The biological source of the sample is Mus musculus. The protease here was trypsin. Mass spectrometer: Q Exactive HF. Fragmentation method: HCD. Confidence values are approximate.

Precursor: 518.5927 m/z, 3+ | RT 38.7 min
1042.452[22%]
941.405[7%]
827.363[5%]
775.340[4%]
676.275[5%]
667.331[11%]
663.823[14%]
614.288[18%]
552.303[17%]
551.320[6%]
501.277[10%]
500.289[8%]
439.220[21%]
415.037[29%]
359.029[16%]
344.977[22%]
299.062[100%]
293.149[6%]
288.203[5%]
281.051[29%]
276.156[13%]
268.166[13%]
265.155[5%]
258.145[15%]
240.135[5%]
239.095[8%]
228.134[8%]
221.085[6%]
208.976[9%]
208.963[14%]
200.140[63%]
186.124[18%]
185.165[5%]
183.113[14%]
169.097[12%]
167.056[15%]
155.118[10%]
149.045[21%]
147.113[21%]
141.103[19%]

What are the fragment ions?
147.113 (y1 +K), 276.156 (y2 +E), 439.220 (y3 +Y), 552.303 (y4 +L), 667.331 (y5 +D), 827.363 (y6 +C(+57.02)), 941.405 (y7 +N), 1042.452 (y8 +T), 614.288 (y9^2 +K(+57.02)), 663.823 (y10^2 +V), 228.134 (b2 +NL), 258.145 (y2-H2O), 200.140 (a2)

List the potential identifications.
NLVK(+57.02)TNC(+57.02)DLYEK
Assignment confidence: 0.90

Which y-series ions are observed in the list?
y1, y2, y3, y4, y5, y6, y7, y8, y9 and y10.